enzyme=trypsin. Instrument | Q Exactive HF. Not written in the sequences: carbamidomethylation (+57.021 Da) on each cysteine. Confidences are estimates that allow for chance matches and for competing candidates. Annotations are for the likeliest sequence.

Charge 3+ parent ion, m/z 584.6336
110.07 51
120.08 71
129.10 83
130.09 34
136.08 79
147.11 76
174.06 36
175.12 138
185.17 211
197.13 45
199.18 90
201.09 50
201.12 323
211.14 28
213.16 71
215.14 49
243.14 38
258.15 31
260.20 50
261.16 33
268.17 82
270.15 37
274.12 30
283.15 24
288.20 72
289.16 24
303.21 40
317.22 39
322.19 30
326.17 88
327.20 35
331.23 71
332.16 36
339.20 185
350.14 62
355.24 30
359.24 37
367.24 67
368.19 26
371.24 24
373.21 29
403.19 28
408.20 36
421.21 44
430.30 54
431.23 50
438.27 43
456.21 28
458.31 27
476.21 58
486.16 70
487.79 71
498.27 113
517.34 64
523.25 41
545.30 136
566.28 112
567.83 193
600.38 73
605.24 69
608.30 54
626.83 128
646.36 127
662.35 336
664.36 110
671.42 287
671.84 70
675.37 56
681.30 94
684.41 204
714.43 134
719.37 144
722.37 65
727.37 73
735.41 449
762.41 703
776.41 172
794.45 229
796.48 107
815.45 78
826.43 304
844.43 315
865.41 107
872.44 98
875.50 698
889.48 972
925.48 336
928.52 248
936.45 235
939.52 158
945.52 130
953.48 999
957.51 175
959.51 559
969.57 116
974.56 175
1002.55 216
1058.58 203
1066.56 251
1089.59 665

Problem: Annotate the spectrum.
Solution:
mz,ion
136.08,Imm-Y
175.12,y1
201.12,a2
303.21,y2
350.14,internal-AYD
487.79,y8^2
545.30,y9^2
626.83,y10^2
662.35,y11^2
762.41,y6
875.50,y7
974.56,y8
1089.59,y9

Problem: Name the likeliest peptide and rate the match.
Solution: DIAEAYDVLSDKEKR
How sure: 99%

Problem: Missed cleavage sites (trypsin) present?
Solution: n = 2; after K12 and K14.

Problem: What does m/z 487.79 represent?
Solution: Assignment for m/z 487.79: y8^2, i.e. the last 8 residues (VLSDKEKR), charge 2+.

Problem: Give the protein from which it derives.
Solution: Heat shock protein 40, putative (BN1205_081030, A0A0F7V6Q6, Toxoplasma gondii), residues 51 to 65; it is shared, with other genes numbering 1.

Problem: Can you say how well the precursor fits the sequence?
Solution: Referenced to the computed m/z of 584.6319, the error is +3.0 ppm.